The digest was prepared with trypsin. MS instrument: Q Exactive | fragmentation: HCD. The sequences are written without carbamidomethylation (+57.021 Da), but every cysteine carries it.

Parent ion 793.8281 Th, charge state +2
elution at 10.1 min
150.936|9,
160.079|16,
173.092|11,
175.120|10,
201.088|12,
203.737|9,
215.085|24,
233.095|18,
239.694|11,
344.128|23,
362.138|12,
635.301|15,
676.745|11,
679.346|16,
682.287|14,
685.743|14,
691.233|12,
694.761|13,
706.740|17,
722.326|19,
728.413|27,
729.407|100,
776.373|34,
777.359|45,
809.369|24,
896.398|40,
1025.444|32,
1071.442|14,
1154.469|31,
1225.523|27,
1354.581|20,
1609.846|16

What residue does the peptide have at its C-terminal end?
Lysine, written K.

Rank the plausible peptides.
1. MTEAEESSSGSGEASK - very high, 99%

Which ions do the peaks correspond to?
173.092 internal EA-CO; 201.088 internal EA; 215.085 b2-H2O; 233.095 b2; 344.128 b3-H2O; 362.138 b3; 635.301 y7; 722.326 y8; 809.369 y9; 896.398 y10; 1025.444 y11; 1154.469 y12; 1225.523 y13; 1354.581 y14

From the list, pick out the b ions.
b2 and b3.